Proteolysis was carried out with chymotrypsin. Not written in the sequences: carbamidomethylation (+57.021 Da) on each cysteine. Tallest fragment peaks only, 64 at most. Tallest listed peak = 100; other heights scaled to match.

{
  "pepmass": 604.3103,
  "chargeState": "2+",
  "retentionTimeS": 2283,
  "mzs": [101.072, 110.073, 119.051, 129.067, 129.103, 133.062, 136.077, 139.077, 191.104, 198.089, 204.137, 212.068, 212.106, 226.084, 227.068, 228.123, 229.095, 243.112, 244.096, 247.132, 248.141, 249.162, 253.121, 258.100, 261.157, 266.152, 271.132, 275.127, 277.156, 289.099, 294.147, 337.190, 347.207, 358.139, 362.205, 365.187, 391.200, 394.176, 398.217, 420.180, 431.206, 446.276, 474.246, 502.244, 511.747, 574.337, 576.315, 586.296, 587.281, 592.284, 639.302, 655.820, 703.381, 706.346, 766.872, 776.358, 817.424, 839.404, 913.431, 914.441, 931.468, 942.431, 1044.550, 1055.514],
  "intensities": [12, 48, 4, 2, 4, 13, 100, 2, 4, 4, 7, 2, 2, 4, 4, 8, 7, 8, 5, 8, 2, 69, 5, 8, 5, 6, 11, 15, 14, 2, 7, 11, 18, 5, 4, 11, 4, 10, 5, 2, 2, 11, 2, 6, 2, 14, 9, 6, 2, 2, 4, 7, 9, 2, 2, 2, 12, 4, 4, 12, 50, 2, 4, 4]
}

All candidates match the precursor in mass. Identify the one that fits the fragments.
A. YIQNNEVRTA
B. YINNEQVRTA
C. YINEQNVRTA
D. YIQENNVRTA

YINNEQVRTA, choice B.

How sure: secure
Fragment ions:
136.077: immonium Y
249.162: a2
931.468: y8
347.207: y3
277.156: b2
574.337: y5
817.424: y7
101.072: immonium Q
914.441: y8-NH3
446.276: y4
703.381: y6
229.095: NN internal
244.096: NE internal
358.139: NNE internal
191.104: y2
391.200: b3
226.084: NE-H2O internal
1044.550: y9